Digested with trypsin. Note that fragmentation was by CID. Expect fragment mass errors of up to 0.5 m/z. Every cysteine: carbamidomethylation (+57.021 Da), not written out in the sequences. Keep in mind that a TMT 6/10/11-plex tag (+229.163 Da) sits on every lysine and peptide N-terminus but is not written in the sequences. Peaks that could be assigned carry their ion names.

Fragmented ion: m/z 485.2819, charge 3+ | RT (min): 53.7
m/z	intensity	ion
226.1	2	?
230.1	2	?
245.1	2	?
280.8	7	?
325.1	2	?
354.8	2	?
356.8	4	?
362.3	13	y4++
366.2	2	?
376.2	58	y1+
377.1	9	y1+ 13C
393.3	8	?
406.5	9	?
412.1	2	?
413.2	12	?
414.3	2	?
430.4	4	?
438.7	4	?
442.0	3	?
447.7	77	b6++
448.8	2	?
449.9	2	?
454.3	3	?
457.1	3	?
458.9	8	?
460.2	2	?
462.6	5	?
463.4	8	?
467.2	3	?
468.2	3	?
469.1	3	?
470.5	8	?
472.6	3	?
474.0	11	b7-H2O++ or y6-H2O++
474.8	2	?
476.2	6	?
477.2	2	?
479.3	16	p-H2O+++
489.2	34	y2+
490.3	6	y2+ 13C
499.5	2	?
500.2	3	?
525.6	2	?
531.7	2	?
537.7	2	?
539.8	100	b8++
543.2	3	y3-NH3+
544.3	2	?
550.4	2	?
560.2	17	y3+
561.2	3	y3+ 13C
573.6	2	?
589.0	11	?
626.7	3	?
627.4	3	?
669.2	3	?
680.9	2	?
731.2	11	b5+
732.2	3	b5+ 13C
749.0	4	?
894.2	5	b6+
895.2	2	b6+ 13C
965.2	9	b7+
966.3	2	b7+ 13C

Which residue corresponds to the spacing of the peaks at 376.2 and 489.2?
A difference of 113.0 is observed; it matches leucine or isoleucine (L/I), residue mass 113.1.

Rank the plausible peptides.
GSDELYAIK [0.99]